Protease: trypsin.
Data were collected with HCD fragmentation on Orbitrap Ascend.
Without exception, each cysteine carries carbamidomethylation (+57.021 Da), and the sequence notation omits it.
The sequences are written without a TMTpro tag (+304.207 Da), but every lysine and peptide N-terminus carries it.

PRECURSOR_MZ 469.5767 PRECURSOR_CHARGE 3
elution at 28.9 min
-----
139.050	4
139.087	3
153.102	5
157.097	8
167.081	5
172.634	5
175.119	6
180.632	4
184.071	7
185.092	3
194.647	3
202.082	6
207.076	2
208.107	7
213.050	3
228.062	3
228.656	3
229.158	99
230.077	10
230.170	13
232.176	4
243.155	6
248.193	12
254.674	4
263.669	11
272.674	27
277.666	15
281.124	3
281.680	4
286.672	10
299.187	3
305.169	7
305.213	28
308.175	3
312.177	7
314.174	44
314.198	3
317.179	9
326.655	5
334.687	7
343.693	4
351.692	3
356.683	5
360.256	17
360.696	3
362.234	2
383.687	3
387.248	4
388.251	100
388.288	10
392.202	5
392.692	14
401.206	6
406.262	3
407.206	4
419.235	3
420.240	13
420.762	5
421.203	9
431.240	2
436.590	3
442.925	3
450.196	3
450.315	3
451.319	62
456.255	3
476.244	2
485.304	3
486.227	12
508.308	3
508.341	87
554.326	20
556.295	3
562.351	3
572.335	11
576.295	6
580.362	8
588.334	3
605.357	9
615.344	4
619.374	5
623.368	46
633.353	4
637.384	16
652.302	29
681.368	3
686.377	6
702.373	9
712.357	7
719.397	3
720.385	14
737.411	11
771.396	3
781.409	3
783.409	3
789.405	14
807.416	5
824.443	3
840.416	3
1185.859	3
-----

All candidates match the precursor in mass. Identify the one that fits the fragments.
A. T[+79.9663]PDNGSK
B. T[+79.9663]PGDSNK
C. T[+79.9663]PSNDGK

Option: C; peptide: T[+79.9663]PSNDGK. Matches (b and y ions) = 3 for A, 3 for B and 7 for C.

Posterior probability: 99%
Peak identities: 254.674: y2^2+; 305.213: cleaved tag; 360.696: y4-17^2+; 451.319: y1; 485.304: b2-98; 486.227: b1; 508.341: y2; 572.335: b3-98; 605.357: y3-18; 623.368: y3; 652.302: b3-18; 686.377: b4-98; 719.397: y4-18; 720.385: y4-17; 737.411: y4; 807.416: y5-17; 824.443: y5